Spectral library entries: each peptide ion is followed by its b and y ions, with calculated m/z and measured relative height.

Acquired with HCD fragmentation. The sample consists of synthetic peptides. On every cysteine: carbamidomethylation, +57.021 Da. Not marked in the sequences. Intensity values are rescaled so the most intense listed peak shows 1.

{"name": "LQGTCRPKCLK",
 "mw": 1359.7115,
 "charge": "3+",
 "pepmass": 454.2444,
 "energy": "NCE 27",
 "m_z": [147.113,242.150,260.197,420.228,481.257,531.781,560.292,607.810,624.321,645.375],
 "I": [0.02,0.09,0.01,0.01,0.01,0.02,1.00,0.02,0.35,0.01],
 "ion": ["y1","b2","y2","y3","y7^2","y8^2","y9^2","b10^2","y10^2","y5"]}

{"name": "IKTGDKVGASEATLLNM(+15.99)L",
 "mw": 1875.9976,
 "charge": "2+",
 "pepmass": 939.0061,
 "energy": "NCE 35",
 "m_z": [242.186,279.137,343.234,393.180,506.264,515.282,579.312,619.348,629.836,643.377,686.378,742.446,799.467,870.504,920.476,957.536,1086.579,1157.616,1258.664,1371.748,1484.832,1598.875],
 "I": [0.47,1.00,0.19,0.68,0.17,0.14,0.17,0.09,0.32,0.28,0.21,0.39,0.15,0.25,0.09,0.10,0.22,0.28,0.37,0.35,0.34,0.11],
 "ion": ["b2","y2","b3","y3","y4","b5","b12^2","y5","b13^2","b6","b14^2","b7","b8","b9","y8","b10","b11","b12","b13","b14","b15","b16"]}

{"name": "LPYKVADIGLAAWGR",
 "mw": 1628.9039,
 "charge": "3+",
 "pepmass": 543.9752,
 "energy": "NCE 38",
 "m_z": [175.119,211.144,232.140,374.207,394.221,418.220,489.257,502.302,560.294,601.371,672.408,673.378,730.399,787.435,843.484,900.519,957.540,1029.548,1128.616,1256.711],
 "I": [0.21,0.08,0.16,0.04,0.02,0.41,0.73,0.06,1.00,0.05,0.06,0.18,0.48,0.13,0.10,0.02,0.17,0.13,0.10,0.01],
 "ion": ["y1","b2","y2","b3","b7^2","y3","y4","b4","y5","b5","b6","y6","y7","b7","y8","b8","b9","y10","y11","y12"]}

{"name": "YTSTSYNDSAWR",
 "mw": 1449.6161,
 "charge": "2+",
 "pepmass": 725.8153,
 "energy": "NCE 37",
 "m_z": [175.119,265.118,361.198,432.235,519.267,634.294,748.337,911.401,998.433,1099.480,1186.512,1287.560],
 "I": [0.34,0.22,0.14,0.08,1.00,0.24,0.49,0.48,0.65,0.30,0.80,0.19],
 "ion": ["y1","b2","y2","y3","y4","y5","y6","y7","y8","y9","y10","y11"]}

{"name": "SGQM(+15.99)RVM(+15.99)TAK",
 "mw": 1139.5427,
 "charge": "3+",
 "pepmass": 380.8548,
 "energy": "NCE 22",
 "m_z": [145.061,147.113,218.150,273.119,288.632,319.198,338.166,361.205,411.683,420.155,434.723,462.207,466.233,497.726,498.752,527.263,565.301,576.256],
 "I": [0.28,0.06,0.02,0.06,0.03,0.02,0.02,0.12,0.02,0.01,0.55,0.03,0.07,0.02,0.67,1.00,0.03,0.01],
 "ion": ["b2","y1","y2","b3","b5^2","y3","b6^2","y6^2","b7^2","b4","y7^2","b8^2","y4","b9^2","y8^2","y9^2","y5","b5"]}

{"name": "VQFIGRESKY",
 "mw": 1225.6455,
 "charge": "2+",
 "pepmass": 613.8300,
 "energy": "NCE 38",
 "m_z": [182.081,228.134,310.176,375.203,397.208,426.732,526.251,564.296,682.352,701.409,739.373,830.452,852.457,917.484,999.526,1045.579,1127.584],
 "I": [0.11,0.80,0.09,0.12,0.05,0.01,0.03,0.01,0.04,0.03,0.44,0.02,0.46,0.02,1.00,0.04,0.07],
 "ion": ["y1","b2","y2","b3","y3","y7^2","y4","y9^2","y5","b6","y6","b7","y7","b8","y8","b9","y9"]}

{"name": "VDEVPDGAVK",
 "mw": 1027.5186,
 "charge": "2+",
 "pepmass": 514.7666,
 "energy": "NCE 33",
 "m_z": [147.113,215.103,246.181,293.663,317.218,344.145,374.240,443.214,489.267,586.320,685.388,814.430,929.457],
 "I": [0.05,0.45,0.06,0.06,0.02,0.40,0.21,0.01,0.05,1.00,0.16,0.16,0.20],
 "ion": ["y1","b2","y2","y6^2","y3","b3","y4","b4","y5","y6","y7","y8","y9"]}